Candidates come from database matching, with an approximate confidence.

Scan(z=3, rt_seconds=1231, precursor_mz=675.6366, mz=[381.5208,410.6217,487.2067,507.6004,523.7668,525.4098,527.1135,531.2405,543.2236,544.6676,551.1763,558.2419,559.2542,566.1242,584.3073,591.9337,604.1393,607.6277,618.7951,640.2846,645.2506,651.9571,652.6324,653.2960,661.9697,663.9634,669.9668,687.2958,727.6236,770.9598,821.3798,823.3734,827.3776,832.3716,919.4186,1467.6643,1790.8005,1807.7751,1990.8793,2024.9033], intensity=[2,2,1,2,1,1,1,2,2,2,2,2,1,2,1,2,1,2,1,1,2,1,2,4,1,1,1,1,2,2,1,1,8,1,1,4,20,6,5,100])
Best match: AYHWYEEAERQGSAEAK, probability 0.90
Modified residues: none | Monoisotopic mass: 2023.9024 Da | Mass error: -7.1 ppm | Backbone bonds with an ion: 6 of 16 | From protein: Stalk cross-band protein StpA (stpA, A0A0H3CCF8) | Protein positions: 417-433 | Neutral mass: 2023.888 Da | Order not fixed by the main ion series: Y5-E7, A8-E15, A16-K17
Fragment assignments:
487.2067	int YHW
523.7668	y10 2+
558.2419	b4
651.9571	y16 3+
669.9668	precursor-NH3 3+
827.3776	y14 2+
1467.6643	y13
1790.8005	y15
1807.7751	b15
2024.9033	precursor

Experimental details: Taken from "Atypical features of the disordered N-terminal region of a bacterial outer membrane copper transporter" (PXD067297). The sample under study is from Caulobacter vibrioides NA1000. Sample details: strain: NA1000; medium: PYE. Digestion: trypsin. The spectra were recorded on timsTOF Pro.